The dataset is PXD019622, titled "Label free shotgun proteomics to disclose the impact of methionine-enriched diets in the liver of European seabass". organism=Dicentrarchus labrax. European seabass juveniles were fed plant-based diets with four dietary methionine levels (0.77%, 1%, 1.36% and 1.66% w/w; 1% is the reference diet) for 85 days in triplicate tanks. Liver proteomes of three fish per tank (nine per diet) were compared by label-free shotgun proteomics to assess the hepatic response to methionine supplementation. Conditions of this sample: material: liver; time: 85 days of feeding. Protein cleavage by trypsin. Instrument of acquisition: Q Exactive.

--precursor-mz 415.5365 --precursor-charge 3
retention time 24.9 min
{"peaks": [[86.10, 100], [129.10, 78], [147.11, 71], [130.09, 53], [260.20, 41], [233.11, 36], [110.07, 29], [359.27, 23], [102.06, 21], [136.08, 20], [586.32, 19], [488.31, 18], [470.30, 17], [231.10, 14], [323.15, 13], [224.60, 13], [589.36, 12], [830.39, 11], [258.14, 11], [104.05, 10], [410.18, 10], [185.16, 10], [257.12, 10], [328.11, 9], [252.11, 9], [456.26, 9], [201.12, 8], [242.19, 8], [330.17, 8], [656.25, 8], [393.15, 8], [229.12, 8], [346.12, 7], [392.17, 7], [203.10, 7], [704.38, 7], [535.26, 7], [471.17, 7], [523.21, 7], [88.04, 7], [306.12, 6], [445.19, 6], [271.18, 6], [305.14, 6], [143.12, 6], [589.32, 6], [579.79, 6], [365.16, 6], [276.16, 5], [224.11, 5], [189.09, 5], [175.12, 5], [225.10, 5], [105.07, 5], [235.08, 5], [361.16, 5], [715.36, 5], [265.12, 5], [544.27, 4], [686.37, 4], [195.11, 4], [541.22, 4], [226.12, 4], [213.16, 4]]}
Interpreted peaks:
147.11,y1
260.20,y2
359.27,y3
488.31,y4
589.36,y5
704.38,y6
323.15,b3
410.18,b4
541.22,b5
656.25,b6
129.10,y1-H2O
130.09,y1-NH3
242.19,y2-H2O
470.30,y4-H2O
686.37,y6-H2O
305.14,b3-H2O
306.12,b3-NH3
392.17,b4-H2O
393.15,b4-NH3
523.21,b5-H2O
185.16,internal-VL-CO
201.12,internal-EV-CO
203.10,internal-TE-CO
213.16,internal-VL
225.10,internal-HS
229.12,internal-EV
231.10,internal-TE
252.11,internal-NH
328.11,internal-DTE-H2O
330.17,internal-TEV
346.12,internal-DTE
445.19,internal-DTEV
471.17,internal-HSMD
86.10,Imm-L/I
88.04,Imm-D
102.06,Imm-E
104.05,Imm-M
110.07,Imm-H
ID: ANHSMDTEVLK
Certainty: near certain, 99%
Mods: none | Bonds covered: 8 of 10 | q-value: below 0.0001 | Neutral mass: 1243.588 Da | Order not fixed by the main ion series: A1-H3